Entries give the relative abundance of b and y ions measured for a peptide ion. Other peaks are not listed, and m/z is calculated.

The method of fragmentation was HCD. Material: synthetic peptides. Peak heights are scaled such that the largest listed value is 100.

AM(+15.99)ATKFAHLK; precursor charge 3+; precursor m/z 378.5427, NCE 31
- 147.11|50 [y(1)]
- 199.13|9 [y(3)^2]
- 219.08|34 [b(2)]
- 234.65|3 [y(4)^2]
- 260.20|37 [y(2)]
- 290.12|3 [b(3)]
- 308.18|3 [y(5)^2]
- 372.23|19 [y(6)^2]
- 391.16|4 [b(4)]
- 397.26|35 [y(3)]
- 422.76|17 [y(7)^2]
- 458.27|16 [y(8)^2]
- 468.29|50 [y(4)]
- 531.79|12 [y(9)^2]
- 615.36|100 [y(5)]
- 666.33|5 [b(6)]
- 743.46|34 [y(6)]
- 844.50|18 [y(7)]

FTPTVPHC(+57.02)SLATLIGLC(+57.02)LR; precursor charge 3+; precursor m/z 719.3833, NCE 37
- 175.12|22 [y(1)]
- 249.12|19 [b(2)]
- 448.23|14 [y(3)]
- 561.32|14 [y(4)]
- 618.34|100 [y(5)]
- 731.42|63 [y(6)]
- 757.40|9 [y(13)^2]
- 805.93|12 [y(14)^2]
- 844.51|19 [y(7)]
- 945.55|28 [y(8)]
- 1016.59|23 [y(9)]
- 1129.68|8 [y(10)]
- 1216.71|22 [y(11)]
- 1376.74|18 [y(12)]
- 1513.80|8 [y(13)]
- 1610.85|11 [y(14)]

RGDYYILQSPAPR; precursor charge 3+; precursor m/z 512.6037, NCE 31
- 175.12|8 [y(1)]
- 220.63|15 [y(4)^2]
- 264.15|6 [y(5)^2]
- 272.17|11 [y(2)]
- 329.16|6 [b(3)]
- 343.21|6 [y(3)]
- 384.69|3 [b(6)^2]
- 440.26|72 [y(4)]
- 441.26|11 [y(8)^2]
- 492.22|24 [b(4)]
- 527.29|67 [y(5)]
- 548.77|2 [b(9)^2]
- 655.28|63 [b(5)]
- 661.84|8 [y(11)^2]
- 768.37|100 [b(6)]
- 881.45|26 [b(7)]
- 1009.51|6 [b(8)]
- 1096.54|2 [b(9)]

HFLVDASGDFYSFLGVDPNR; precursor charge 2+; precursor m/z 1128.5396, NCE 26
- 175.12|6 [y(1)]
- 285.13|44 [b(2)]
- 386.21|100 [y(3)]
- 398.22|32 [b(3)]
- 497.29|34 [b(4)]
- 501.24|28 [y(4)]
- 612.31|33 [b(5)]
- 657.33|24 [y(6)]
- 683.35|8 [b(6)]
- 770.38|26 [b(7)]
- 917.48|8 [y(8)]
- 942.43|12 [b(9)]
- 1004.52|10 [y(9)]
- 1167.58|9 [y(10)]
- 1314.65|12 [y(11)]
- 1486.66|11 [b(13)]
- 1486.70|11 [y(13)]
- 1644.77|8 [y(15)]

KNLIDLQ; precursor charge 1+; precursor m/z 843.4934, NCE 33
- 147.08|48 [y(1)]
- 243.15|24 [b(2)]
- 260.16|16 [y(2)]
- 356.23|65 [b(3)]
- 375.19|4 [y(3)]
- 469.31|66 [b(4)]
- 584.34|100 [b(5)]
- 601.36|5 [y(5)]
- 697.42|44 [b(6)]

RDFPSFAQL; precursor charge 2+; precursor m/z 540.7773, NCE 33
- 132.10|16 [y(1)]
- 258.63|1 [b(4)^2]
- 260.16|10 [y(2)]
- 272.14|8 [b(2)]
- 302.15|2 [b(5)^2]
- 331.20|2 [y(3)]
- 375.68|2 [b(6)^2]
- 411.20|2 [b(7)^2]
- 419.20|11 [b(3)]
- 516.26|1 [b(4)]
- 603.29|45 [b(5)]
- 662.35|1 [y(6)]
- 750.36|100 [b(6)]
- 821.39|57 [b(7)]
- 949.45|25 [b(8)]

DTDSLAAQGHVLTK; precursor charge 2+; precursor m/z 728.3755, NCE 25
- 147.11|15 [y(1)]
- 217.08|15 [b(2)]
- 248.16|24 [y(2)]
- 332.11|10 [b(3)]
- 361.24|21 [y(3)]
- 419.14|34 [b(4)]
- 460.31|9 [y(4)]
- 519.31|6 [y(10)^2]
- 532.22|17 [b(5)]
- 562.82|23 [y(11)^2]
- 597.37|7 [y(5)]
- 603.26|31 [b(6)]
- 620.34|20 [y(12)^2]
- 654.39|32 [y(6)]
- 670.86|10 [y(13)^2]
- 674.30|15 [b(7)]
- 782.45|30 [y(7)]
- 802.36|5 [b(8)]
- 853.49|65 [y(8)]
- 924.53|100 [y(9)]
- 996.44|10 [b(10)]
- 1037.61|19 [y(10)]
- 1095.51|16 [b(11)]
- 1124.64|5 [y(11)]
- 1208.59|16 [b(12)]
- 1239.67|5 [y(12)]
- 1309.64|5 [b(13)]